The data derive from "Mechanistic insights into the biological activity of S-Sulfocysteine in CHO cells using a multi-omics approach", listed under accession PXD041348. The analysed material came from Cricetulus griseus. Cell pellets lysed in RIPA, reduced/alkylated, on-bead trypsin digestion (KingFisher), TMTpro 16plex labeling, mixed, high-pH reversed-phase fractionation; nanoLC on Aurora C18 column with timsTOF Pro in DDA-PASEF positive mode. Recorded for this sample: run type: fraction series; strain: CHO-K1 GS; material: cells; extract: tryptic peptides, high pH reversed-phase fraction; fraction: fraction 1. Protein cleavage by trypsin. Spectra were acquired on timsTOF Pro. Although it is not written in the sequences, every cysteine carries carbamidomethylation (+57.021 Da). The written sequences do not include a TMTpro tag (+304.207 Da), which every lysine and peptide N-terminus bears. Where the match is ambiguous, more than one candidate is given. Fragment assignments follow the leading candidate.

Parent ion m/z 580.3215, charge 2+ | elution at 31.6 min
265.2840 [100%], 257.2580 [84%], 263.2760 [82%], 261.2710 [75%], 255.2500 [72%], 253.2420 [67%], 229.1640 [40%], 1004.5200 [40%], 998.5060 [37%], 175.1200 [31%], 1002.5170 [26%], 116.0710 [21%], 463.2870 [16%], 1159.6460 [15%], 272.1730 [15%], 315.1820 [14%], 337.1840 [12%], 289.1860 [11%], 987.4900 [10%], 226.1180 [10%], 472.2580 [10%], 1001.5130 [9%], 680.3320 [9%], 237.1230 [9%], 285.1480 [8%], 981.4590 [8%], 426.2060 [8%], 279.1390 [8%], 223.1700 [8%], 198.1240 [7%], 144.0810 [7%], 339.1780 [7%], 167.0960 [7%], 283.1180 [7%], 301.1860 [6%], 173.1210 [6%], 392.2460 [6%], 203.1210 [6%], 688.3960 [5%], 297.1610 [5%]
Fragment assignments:
- 175.1200: y_1
- 272.1730: y_2
- 472.2580: y_4
- 392.2460: b_1
- 463.2870: b_2
- 688.3960: b_4
- 680.3320: y_6-NH3
- 1159.6460: prec
Sequence: SAPQAEPR (80%)
Precursor neutral mass: 1158.628 Da